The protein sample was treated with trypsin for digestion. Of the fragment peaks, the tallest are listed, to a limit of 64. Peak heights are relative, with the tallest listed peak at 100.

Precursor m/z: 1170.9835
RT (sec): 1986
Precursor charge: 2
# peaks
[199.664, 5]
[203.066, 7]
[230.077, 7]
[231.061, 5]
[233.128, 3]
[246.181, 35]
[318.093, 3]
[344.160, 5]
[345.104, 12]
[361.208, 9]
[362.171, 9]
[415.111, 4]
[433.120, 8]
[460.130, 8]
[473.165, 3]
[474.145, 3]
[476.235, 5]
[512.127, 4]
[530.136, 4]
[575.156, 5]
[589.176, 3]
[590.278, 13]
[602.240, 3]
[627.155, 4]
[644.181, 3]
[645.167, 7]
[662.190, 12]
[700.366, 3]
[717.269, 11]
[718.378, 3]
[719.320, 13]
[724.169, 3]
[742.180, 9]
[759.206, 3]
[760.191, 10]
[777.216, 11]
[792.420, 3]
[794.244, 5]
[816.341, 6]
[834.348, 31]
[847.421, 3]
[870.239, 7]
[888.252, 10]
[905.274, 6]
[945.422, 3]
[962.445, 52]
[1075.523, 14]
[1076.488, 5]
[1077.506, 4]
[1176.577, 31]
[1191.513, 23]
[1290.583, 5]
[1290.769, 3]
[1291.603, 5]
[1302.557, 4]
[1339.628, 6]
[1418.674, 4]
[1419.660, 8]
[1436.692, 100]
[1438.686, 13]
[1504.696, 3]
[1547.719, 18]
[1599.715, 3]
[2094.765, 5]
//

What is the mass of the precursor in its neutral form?
First m/z − 1.00728, then × 2: 2339.952 Da.

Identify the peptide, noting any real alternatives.
SDDDNDDQPYTIKDENDDVK (99%)

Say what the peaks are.
  246.181 y2
  361.208 y3
  476.235 y4
  590.278 y5
  719.320 y6
  834.348 y7
  962.445 y8
  1075.523 y9
  1176.577 y10
  1339.628 y11
  1436.692 y12
  203.066 b2
  318.093 b3
  433.120 b4
  662.190 b6
  777.216 b7
  905.274 b8
  816.341 y7-H2O
  945.422 y8-NH3
  1418.674 y12-H2O
  1419.660 y12-NH3
  1547.719 y13-NH3
  415.111 b4-H2O
  530.136 b5-NH3
  644.181 b6-H2O
  645.167 b6-NH3
  759.206 b7-H2O
  760.191 b7-NH3
  888.252 b8-NH3
  230.077 internal DN
  231.061 internal DD
  344.160 internal PYT-H2O
  345.104 internal DDN
  362.171 internal PYT
  460.130 internal DDDN
  473.165 internal NDDQ
  474.145 internal DEND
  718.378 internal PYTIKD

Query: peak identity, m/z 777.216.
The peak at m/z 777.216 belongs to b7, i.e. the first 7 residues (SDDDNDD), charge 1+.

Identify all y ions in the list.
y2, y3, y4, y5, y6, y7, y8, y9, y10, y11 and y12.

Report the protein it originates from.
200-kDa GPI-anchored surface glycoprotein (A0A3Q0KCT5), residues 1245 to 1264; the same sequence is also encoded elsewhere (other genes: 1).